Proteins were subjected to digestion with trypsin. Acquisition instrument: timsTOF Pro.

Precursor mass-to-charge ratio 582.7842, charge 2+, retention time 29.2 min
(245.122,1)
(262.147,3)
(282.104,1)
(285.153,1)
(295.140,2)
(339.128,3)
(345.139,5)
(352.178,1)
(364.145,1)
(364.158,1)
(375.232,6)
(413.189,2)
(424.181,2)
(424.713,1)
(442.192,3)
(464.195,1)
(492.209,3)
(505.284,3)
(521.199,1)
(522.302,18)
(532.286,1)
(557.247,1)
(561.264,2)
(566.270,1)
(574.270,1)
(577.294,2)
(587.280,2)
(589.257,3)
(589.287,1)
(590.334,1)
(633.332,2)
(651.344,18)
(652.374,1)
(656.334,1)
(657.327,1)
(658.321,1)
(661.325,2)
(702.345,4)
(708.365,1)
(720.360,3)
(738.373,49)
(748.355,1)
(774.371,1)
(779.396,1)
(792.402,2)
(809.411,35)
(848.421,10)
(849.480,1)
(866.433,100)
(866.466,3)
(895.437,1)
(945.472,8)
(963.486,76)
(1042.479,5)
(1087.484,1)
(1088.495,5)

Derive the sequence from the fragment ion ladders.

Neutral precursor mass: 1163.554 Da, from m/z 582.7842 at charge 2+.

The y series is read from the C-terminus and starts from water plus a proton (19.018):
y2 262.147: +243.129 = possibly D + K, or R + S (order not shown)
y3 375.232: +113.085 = L/I
y4 522.302: +147.070 = F
y5 651.344: +129.042 = E
y6 738.373: +87.029 = S
y7 809.411: +71.038 = A
y8 866.433: +57.022 = G
y9 963.486: +97.053 = P
How far from the last y ion to MH+? 201.08 = possibly N + S (order not shown)

Combined: [gap 201.08]PGASEFL[gap 243.129]. These steps give only the mass of each gap. Read L as L or I.

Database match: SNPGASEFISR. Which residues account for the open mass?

Gap 201.08 -> SN (201.075)
Gap 243.129 -> SR (243.133)
Its calculated mass is 1163.557 Da, and the precursor gives 1163.554.

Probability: 99%
Peaks accounted for:
m/z 262.147: y2
m/z 375.232: y3
m/z 522.302: y4
m/z 651.344: y5
m/z 738.373: y6
m/z 809.411: y7
m/z 866.433: y8
m/z 963.486: y9
m/z 245.122: y2-NH3
m/z 633.332: y5-H2O
m/z 720.360: y6-H2O
m/z 848.421: y8-H2O
m/z 424.713: y8-H2O(2+)
m/z 945.472: y9-H2O
m/z 282.104: b3-NH3
m/z 339.128: b4-NH3
m/z 574.270: parent-NH3(2+)
m/z 345.139: internal GASE
m/z 442.192: internal PGASE
m/z 589.257: internal PGASEF